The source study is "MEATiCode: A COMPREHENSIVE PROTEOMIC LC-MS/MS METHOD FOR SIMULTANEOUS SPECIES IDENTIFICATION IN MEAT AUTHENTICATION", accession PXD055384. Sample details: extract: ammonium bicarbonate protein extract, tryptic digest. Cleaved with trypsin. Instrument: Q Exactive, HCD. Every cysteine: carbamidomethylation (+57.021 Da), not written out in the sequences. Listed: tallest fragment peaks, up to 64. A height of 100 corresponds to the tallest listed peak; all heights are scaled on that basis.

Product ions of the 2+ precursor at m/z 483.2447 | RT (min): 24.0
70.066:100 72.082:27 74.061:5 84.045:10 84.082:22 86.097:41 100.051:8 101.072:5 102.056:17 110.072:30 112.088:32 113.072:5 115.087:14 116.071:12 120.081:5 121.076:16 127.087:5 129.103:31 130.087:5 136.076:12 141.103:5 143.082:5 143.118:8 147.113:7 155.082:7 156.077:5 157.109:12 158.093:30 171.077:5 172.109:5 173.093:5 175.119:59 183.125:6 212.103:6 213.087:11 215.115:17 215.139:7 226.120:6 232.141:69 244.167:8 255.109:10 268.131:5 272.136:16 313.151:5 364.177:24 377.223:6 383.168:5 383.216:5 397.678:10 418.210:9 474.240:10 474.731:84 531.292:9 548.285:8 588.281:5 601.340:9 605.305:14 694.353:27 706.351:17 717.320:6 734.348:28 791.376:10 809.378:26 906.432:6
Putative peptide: RDYLGEGR [0.99]
Precursor mass error: +2.3 ppm | Bond coverage: 7 of 7 | Observed mass: 964.475 Da | Stretches of unproven order: none
Fragment matches:
mz,ion
84.05,immonium E-H2O
86.10,immonium L/I
102.06,immonium E
112.09,immonium R-NH3
136.08,immonium Y
157.11,y(1)-H2O
158.09,y(1)-NH3
175.12,y(1)
215.12,y(2)-NH3
232.14,y(2)
255.11,b(2)-NH3
272.14,b(2)
418.21,y(4)
474.24,p-H2O(2+)
474.73,p-NH3(2+)
531.29,y(5)
548.29,b(4)
588.28,b(5)-NH3
605.31,b(5)
694.35,y(6)
706.35,a(6)
717.32,b(6)-NH3
734.35,b(6)
791.38,b(7)
809.38,y(7)